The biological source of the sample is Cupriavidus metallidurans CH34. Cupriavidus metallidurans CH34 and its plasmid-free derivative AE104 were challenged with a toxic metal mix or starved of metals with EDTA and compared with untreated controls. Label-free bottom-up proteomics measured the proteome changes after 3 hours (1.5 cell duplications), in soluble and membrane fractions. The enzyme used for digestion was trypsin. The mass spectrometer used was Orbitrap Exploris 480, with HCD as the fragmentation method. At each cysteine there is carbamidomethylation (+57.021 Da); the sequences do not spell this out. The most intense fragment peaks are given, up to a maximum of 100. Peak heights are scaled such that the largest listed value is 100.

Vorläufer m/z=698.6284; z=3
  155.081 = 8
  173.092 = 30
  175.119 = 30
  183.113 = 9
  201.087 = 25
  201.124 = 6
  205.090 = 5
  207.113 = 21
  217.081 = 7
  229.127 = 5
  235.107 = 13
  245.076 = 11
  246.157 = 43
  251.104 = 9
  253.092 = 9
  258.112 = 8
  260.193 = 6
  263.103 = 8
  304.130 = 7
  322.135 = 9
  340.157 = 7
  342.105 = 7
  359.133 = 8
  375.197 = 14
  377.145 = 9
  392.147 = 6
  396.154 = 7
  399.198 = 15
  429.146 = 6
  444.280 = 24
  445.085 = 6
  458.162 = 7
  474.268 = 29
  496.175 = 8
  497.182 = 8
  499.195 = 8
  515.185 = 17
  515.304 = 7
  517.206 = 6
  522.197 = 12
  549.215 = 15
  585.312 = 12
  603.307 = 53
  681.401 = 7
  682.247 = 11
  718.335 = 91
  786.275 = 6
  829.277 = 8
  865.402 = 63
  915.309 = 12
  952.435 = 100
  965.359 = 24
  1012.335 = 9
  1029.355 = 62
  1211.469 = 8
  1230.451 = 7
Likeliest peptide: AEM(+15.99)GEHDENISFDEVEAR
Chance of being right: 99%
Mods: oxidation on M3
Calculated monoisotopic mass: 2092.8644 Da
Mass error: -0.5 ppm
Bond coverage: 12 of 17
Organism: Cupriavidus metallidurans
Observed mass: 2092.863 Da
Fragment annotation:
- a2, 173.092
- y1, 175.119
- IS-H2O internal, 183.113
- b2, 201.087
- IS internal, 201.124
- SF-CO internal, 207.113
- DE-CO internal, 217.081
- y2-NH3, 229.127
- SF internal, 235.107
- DE internal, 245.076
- y2, 246.157
- HD internal, 253.092
- FD internal, 263.103
- y3, 375.197
- FDE internal, 392.147
- b8(2+), 458.162
- y4, 474.268
- HDEN internal, 496.175
- b9(2+), 515.185
- y5, 603.307
- y6, 718.335
- b7, 786.275
- y7, 865.402
- b8, 915.309
- y8, 952.435
- b9-CH4SO, 965.359
- b9-NH3, 1012.335
- b9, 1029.355
- b11-H2O, 1211.469